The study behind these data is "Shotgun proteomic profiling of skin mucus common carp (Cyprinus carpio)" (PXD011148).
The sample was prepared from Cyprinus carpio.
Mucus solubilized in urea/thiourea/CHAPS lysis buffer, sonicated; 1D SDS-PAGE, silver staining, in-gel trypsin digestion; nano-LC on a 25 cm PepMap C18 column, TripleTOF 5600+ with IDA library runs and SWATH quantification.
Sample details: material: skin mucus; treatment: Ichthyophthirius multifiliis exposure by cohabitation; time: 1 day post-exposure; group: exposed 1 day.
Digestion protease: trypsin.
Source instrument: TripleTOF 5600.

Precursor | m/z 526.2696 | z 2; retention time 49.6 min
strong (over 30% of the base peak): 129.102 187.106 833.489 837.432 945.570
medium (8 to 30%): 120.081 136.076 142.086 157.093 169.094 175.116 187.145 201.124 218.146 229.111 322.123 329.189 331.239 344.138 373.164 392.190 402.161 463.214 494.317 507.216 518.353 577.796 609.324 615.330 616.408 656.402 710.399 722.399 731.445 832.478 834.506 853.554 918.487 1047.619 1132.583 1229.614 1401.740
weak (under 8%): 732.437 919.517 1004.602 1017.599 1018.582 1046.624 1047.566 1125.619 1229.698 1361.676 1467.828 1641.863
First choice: DVDLDYLAK
How sure: near certain
Next best: nothing close
Chemical formula: C47H74N10O17
Precursor mass error: +1.2 ppm
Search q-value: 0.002
Fragment ions: 218.15 [y2], 331.24 [y3], 609.32 [y5], 722.40 [y6], 837.43 [y7], 129.10 [y1-H2O], 201.12 [y2-NH3], 918.49 [y8-H2O], 187.11 [a2], 463.21 [internal-DYLA], 136.08 [imm(Y)]